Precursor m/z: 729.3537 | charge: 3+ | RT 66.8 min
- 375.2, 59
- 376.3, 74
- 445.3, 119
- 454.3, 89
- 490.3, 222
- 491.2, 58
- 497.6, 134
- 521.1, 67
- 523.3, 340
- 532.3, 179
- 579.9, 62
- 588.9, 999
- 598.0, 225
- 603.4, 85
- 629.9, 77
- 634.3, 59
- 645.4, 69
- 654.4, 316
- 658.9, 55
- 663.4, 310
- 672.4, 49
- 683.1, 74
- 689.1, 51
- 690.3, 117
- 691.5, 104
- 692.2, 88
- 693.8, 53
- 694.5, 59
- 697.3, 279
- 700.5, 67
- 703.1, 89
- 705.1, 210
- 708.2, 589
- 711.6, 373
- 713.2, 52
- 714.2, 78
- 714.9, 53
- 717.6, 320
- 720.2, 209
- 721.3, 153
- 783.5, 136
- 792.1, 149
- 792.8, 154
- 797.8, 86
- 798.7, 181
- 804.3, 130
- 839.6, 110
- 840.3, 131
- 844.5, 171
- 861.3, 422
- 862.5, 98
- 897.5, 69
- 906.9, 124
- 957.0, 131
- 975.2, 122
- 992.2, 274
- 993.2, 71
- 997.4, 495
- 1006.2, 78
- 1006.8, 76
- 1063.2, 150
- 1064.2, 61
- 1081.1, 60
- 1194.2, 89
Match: [+229.1629]-SSTEGSESSIMGNSIDTVR
Match probability: 99%
Mods: a TMT 6/10/11-plex tag on the N-terminus | Molecular formula: C84[13C]4H149N24[15N]O37S | Precursor error: +1.0 ppm | Share of listed intensity explained: 47% | Backbone bonds with an ion: 10 of 18 | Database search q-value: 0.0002 | Protein: Centrosomal protein of 97 kDa (CEP97, Q8IW35) | Residues the ladder does not order: S1-E4, G5-S6, E7-I10, V18-R19
Annotation:
  375.2 y3
  490.3 y4
  603.4 y5
  690.3 y6
  804.3 y7
  861.3 y8
  992.2 y9
  705.1 y13 2+
  634.3 b4
  598.0 b10 2+
  663.4 b11 2+
  692.2 b12 2+
  792.8 b14 2+
  957.0 b17 2+
  532.3 b9-H2O 2+
  588.9 b10-H2O 2+
  654.4 b11-H2O 2+
  783.5 b14-H2O 2+
  897.5 b16-H2O 2+
  997.4 b18-H2O 2+
  491.2 y4 M+1
  993.2 y9 M+1

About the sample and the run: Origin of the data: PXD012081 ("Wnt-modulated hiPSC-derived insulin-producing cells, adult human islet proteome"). Species: Homo sapiens. The sample: run type: fraction series; material: hiPSC-derived pancreatic endocrine cells and adult pancreatic islets (mixed in TMT pool); extract: basic pH reversed-phase peptide fraction. The digesting enzyme was trypsin. These are CID spectra acquired on Orbitrap Fusion. Fragment tolerance: 0.5 m/z.